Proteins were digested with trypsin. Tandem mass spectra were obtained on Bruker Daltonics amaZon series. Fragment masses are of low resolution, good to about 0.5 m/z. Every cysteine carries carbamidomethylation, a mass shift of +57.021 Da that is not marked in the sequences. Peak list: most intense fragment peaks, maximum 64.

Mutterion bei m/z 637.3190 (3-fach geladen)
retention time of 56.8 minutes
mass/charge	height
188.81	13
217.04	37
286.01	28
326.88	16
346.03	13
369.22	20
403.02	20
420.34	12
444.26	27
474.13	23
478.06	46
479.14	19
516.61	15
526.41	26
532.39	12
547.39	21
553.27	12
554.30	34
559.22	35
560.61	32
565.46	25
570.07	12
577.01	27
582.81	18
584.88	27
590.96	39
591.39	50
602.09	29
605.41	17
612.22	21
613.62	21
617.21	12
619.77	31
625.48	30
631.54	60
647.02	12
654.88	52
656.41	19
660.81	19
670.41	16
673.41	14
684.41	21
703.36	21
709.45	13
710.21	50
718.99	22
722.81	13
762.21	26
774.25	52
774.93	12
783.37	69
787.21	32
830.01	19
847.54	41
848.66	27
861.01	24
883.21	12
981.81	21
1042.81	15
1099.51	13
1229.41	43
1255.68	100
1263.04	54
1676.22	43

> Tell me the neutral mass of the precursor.
1908.935 Da = 3 × (m/z − 1.00728).

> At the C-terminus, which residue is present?
R = arginine.

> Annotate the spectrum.
mz,ion
590.96,y_9^2
654.88,y_10^2 +K
718.99,y_11^2 +Q
783.37,y_12^2 +Q
847.54,y_13^2 +E
217.04,b_2 +SE
346.03,b_3 +E
474.13,b_4 +Q
602.09,b_5 +Q
673.41,b_11^2
787.21,b_13^2 +NL
547.39,y_4-H2O
478.06,y_7^2 or b_8^2
565.46,y_4 or y_13^3
631.54,p-H2O^3

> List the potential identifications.
SEEQQKPQFNENLYR
Confidence: confident
Also possible: none in contention